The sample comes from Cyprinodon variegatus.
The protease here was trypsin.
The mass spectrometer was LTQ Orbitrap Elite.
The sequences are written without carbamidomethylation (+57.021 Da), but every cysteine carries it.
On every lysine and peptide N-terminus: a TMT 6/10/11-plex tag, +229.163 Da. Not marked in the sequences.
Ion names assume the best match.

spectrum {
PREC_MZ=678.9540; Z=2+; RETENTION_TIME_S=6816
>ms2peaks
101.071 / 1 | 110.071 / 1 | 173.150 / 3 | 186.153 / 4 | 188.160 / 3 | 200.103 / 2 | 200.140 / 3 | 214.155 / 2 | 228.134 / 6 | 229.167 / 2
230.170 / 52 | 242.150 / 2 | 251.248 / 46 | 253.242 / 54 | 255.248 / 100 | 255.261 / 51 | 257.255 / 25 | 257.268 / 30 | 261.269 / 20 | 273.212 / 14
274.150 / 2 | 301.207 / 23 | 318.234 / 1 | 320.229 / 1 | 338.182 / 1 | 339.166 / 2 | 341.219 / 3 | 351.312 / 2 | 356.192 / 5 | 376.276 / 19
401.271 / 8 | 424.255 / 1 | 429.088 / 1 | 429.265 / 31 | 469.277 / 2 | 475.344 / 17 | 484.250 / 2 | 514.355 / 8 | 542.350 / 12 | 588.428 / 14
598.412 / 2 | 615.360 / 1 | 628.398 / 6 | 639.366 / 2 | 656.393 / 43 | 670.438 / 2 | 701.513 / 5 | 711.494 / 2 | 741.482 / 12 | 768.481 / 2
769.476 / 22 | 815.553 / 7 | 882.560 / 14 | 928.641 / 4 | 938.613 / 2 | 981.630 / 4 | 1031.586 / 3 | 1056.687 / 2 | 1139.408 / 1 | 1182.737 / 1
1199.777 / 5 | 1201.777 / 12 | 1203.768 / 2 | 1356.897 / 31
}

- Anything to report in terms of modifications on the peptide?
  No, none.

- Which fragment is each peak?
  y1 +K	376.276
y2 +V	475.344
y3 +I	588.428
y4 +I	701.513
y5 +N	815.553
y6 +L	928.641
b1 +A	301.207
b2 +Q	429.265
b3 +L	542.350
b4 +N	656.393
b5 +I	769.476
b6 +I	882.560
b7 +V	981.630
b4-NH3	639.366
a1	273.212
a2	401.271
a3	514.355
a4	628.398
a5	741.482
p-NH3 2+	670.438
p	1356.897
internal LNI	341.219
internal QLN	356.192
internal QLNI	469.277
imm(Q)	101.071
tag ion	230.170

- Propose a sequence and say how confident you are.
  - AQLNIIVK, probability 99%

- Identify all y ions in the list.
  y1, y2, y3, y4, y5 and y6.

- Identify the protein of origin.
  Scavenger receptor class B, member 2a (A0A3Q2E7Y1), residues 390 to 397; the same sequence is also encoded elsewhere (other genes: 1).

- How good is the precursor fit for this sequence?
  Taking 678.9526 as the calculated m/z, the error equals +2.1 ppm.

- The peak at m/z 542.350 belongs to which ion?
  m/z 542.350 corresponds to b3, i.e. the first 3 residues (AQL), charge 1+.